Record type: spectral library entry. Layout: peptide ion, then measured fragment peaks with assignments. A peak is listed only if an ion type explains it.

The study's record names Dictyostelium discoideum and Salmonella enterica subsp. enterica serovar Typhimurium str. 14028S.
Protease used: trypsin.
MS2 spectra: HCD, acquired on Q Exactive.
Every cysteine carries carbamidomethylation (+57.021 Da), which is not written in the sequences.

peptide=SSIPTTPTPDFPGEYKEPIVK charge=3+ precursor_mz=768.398
120.080,163 imm F
129.102,235 y1-H2O
130.086,95 y1-NH3
136.075,93 imm Y
147.112,216 y1
171.112,365 internal PT-CO
175.071,68 b2
181.096,458 internal PT-H2O
185.091,120 internal PD-CO
199.107,453 internal PT
213.086,149 internal PD
228.169,97 y2-H2O
246.180,177 y2
270.144,346 b3-H2O
282.143,652 internal PTT-H2O
300.153,217 internal PTT
360.153,140 internal PDF
401.200,85 internal TTPT
411.183,131 internal PTPD
438.759,63 y7++
456.316,310 y4
498.254,93 internal PTTPT
558.253,71 internal PTPDF
575.283,103 internal PGEYK
580.319,275 y10++
585.353,64 y5
653.851,301 y11++
672.678,124 y18+++
713.450,66 y6
759.892,1000 y13++
810.416,164 y14++
858.941,738 y15++
876.519,98 y7
900.462,82 y16-H2O++
900.959,107 y16-NH3++
909.465,339 y16++
959.985,60 y17++
1008.515,265 y18++
1062.579,96 y9
1159.628,456 y10
1306.699,141 y11
1518.779,177 y13
Estimated confidence: 99%

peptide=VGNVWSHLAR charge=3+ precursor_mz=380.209
110.071,115 imm H
129.102,285 a2
157.097,197 b2
159.091,350 imm W
172.071,726 internal GN
175.118,439 y1
243.145,119 a3
246.154,139 y2
248.652,144 y4++
251.148,56 internal HL
271.139,223 b3
292.168,115 y5++
338.181,117 internal SHL
359.238,259 y3
376.694,249 y6-NH3++
385.206,225 y6++
496.301,310 y4
511.758,158 y9-NH3++
520.271,65 y9++
583.328,979 y5
769.407,1000 y6
Estimated confidence: 99%

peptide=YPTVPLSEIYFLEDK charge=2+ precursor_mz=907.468
120.080,86 imm F
129.102,71 y1-H2O
130.086,51 y1-NH3
136.075,229 imm Y
147.112,86 y1
171.112,51 internal PT-CO
173.128,66 internal TV-CO
181.096,193 internal PT-H2O
183.149,108 internal PL-CO
199.107,123 internal PT
201.123,49 internal TV
211.144,69 internal PL
233.127,199 a2
261.123,246 b2
262.141,100 y2
280.164,279 internal PTV-H2O
298.175,176 internal PTV
344.159,566 b3-H2O
362.169,320 b3
373.170,65 y3-H2O
391.182,49 y3
427.217,127 internal PLSE
433.243,230 a4
443.227,265 b4-H2O
461.238,144 b4
504.267,87 y4
540.299,107 internal PLSEI
651.334,152 y5
677.344,108 y11++
703.363,120 internal PLSEIY
726.884,31 y12++
814.396,154 y6
927.473,59 y7
1056.513,51 y8
1143.552,158 y9
1256.625,55 y10
1335.656,33 y11-H2O
1353.688,1000 y11
1452.739,43 y12
1553.804,72 y13
Estimated confidence: 99%

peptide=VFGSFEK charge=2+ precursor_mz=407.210
102.055,39 imm E
120.081,1000 imm F
129.102,242 y1-H2O
130.086,103 y1-NH3
147.112,187 y1
177.102,20 internal FG-CO
205.097,28 internal FG
207.112,45 internal SF-CO
219.149,493 a2
235.106,31 internal SF
247.143,61 b2
249.123,26 internal FE-CO
258.144,144 y2-H2O
274.118,155 internal FGS-H2O
276.155,144 y2
277.118,82 internal FE
292.129,84 internal FGS
391.196,10 b4
421.172,64 internal GSFE
423.222,103 y3
510.255,71 y4
549.264,62 y5-H2O
567.276,563 y5
696.335,30 y6-H2O
714.344,481 y6
Estimated confidence: 99%

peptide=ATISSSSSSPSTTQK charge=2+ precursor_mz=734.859
145.097,74 a2
147.112,96 y1
173.092,165 b2
201.123,326 internal IS
268.164,655 b3-H2O
373.208,116 b4
661.350,831 y6
748.377,350 y7
835.409,334 y8
922.432,361 y9
1009.461,621 y10
1096.507,593 y11
1183.536,1000 y12
Estimated confidence: 99%

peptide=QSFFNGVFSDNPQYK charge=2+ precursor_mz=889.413
101.071,51 a1
120.081,1000 imm F
129.102,67 y1-H2O
130.086,58 y1-NH3
136.076,138 imm Y
147.112,192 y1
188.103,50 a2
198.086,183 b2-H2O
216.097,170 b2
226.117,147 internal PQ
235.105,37 internal SF
262.117,62 internal FN
267.146,40 internal FF-CO
271.138,44 internal NGV
295.144,37 internal FF
310.175,165 y2
345.154,182 b3-H2O
363.164,235 b3
493.209,44 b4-NH3
535.288,470 y4
649.329,289 y5
663.285,39 b6-H2O
664.274,327 b6-NH3
764.345,72 y6
851.388,254 y7
880.402,120 precursor-H2O++
998.454,586 y8
1097.516,55 y9
1154.556,315 y10
1415.641,61 y12
Estimated confidence: 99%